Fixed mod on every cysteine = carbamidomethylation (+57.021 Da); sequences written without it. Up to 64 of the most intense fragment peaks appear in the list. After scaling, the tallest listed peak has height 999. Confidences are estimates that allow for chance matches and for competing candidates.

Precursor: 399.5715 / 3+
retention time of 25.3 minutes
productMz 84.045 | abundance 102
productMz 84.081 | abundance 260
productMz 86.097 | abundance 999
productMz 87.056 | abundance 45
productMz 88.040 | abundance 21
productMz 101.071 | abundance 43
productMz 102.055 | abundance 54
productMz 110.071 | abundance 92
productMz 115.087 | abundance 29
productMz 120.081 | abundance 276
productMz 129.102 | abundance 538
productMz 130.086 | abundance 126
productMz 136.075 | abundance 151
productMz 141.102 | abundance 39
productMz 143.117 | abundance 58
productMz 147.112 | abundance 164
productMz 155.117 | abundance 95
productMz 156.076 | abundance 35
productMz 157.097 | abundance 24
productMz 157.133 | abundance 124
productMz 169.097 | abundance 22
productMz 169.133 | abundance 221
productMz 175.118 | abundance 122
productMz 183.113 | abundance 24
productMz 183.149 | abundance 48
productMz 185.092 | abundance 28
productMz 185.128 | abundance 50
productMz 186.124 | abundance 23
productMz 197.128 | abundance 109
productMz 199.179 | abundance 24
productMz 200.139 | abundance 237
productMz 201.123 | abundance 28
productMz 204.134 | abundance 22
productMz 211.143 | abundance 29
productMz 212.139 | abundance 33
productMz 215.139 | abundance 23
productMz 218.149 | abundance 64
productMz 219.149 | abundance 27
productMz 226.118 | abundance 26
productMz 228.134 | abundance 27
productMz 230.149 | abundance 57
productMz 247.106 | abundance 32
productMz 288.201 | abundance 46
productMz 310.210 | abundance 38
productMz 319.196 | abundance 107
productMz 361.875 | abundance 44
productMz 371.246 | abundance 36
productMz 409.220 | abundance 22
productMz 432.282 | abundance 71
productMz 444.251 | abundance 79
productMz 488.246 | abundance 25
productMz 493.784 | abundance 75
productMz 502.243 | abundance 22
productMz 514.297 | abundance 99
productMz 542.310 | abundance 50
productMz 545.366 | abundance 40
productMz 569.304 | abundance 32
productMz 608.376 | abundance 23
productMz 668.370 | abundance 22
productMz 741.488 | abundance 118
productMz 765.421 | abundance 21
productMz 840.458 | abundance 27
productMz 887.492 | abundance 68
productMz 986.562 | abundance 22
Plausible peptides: {"LPVSIRPDTAK": 0.99}
Formula: C53H93N15O16
Calculated monoisotopic mass: 1195.6925 Da
Precursor error: +0.2 ppm
Share of listed intensity explained: 53%
From protein: Fucosyltransferase (PTTT1_LOCUS12948, A0A8J9X1Q5)
Residues: 154-164
Species: Phaeodactylum tricornutum
Order taken from the database: S4-D8
Fragment annotation:
productMz 84.045 | abundance 102 | ion n/a
productMz 84.081 | abundance 260 | ion immonium K-NH3
productMz 86.097 | abundance 999 | ion immonium L/I
productMz 87.056 | abundance 45 | ion n/a
productMz 88.040 | abundance 21 | ion immonium D
productMz 101.071 | abundance 43 | ion n/a
productMz 102.055 | abundance 54 | ion n/a
productMz 110.071 | abundance 92 | ion n/a
productMz 115.087 | abundance 29 | ion n/a
productMz 120.081 | abundance 276 | ion n/a
productMz 129.102 | abundance 538 | ion y1-H2O
productMz 130.086 | abundance 126 | ion y1-NH3
productMz 136.075 | abundance 151 | ion n/a
productMz 141.102 | abundance 39 | ion n/a
productMz 143.117 | abundance 58 | ion n/a
productMz 147.112 | abundance 164 | ion y1
productMz 155.117 | abundance 95 | ion n/a
productMz 156.076 | abundance 35 | ion n/a
productMz 157.097 | abundance 24 | ion n/a
productMz 157.133 | abundance 124 | ion n/a
productMz 169.097 | abundance 22 | ion n/a
productMz 169.133 | abundance 221 | ion n/a
productMz 175.118 | abundance 122 | ion n/a
productMz 183.113 | abundance 24 | ion n/a
productMz 183.149 | abundance 48 | ion a2
productMz 185.092 | abundance 28 | ion n/a
productMz 185.128 | abundance 50 | ion n/a
productMz 186.124 | abundance 23 | ion n/a
productMz 197.128 | abundance 109 | ion n/a
productMz 199.179 | abundance 24 | ion n/a
productMz 200.139 | abundance 237 | ion y2-H2O
productMz 201.123 | abundance 28 | ion y2-NH3
productMz 204.134 | abundance 22 | ion n/a
productMz 211.143 | abundance 29 | ion b2
productMz 212.139 | abundance 33 | ion n/a
productMz 215.139 | abundance 23 | ion n/a
productMz 218.149 | abundance 64 | ion y2
productMz 219.149 | abundance 27 | ion n/a
productMz 226.118 | abundance 26 | ion n/a
productMz 228.134 | abundance 27 | ion n/a
productMz 230.149 | abundance 57 | ion n/a
productMz 247.106 | abundance 32 | ion n/a
productMz 288.201 | abundance 46 | ion n/a
productMz 310.210 | abundance 38 | ion b3
productMz 319.196 | abundance 107 | ion y3
productMz 361.875 | abundance 44 | ion y10³⁺
productMz 371.246 | abundance 36 | ion n/a
productMz 409.220 | abundance 22 | ion n/a
productMz 432.282 | abundance 71 | ion n/a
productMz 444.251 | abundance 79 | ion y8²⁺
productMz 488.246 | abundance 25 | ion n/a
productMz 493.784 | abundance 75 | ion y9²⁺
productMz 502.243 | abundance 22 | ion n/a
productMz 514.297 | abundance 99 | ion n/a
productMz 542.310 | abundance 50 | ion y10²⁺
productMz 545.366 | abundance 40 | ion n/a
productMz 569.304 | abundance 32 | ion n/a
productMz 608.376 | abundance 23 | ion n/a
productMz 668.370 | abundance 22 | ion n/a
productMz 741.488 | abundance 118 | ion n/a
productMz 765.421 | abundance 21 | ion n/a
productMz 840.458 | abundance 27 | ion n/a
productMz 887.492 | abundance 68 | ion y8
productMz 986.562 | abundance 22 | ion y9

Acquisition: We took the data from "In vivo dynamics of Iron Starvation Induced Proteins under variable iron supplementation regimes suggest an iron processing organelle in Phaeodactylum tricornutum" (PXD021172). The biological material was derived from Phaeodactylum tricornutum. Sample conditions: material: cells. The peptides come from proteins digested with trypsin. Source instrument: Q Exactive Plus.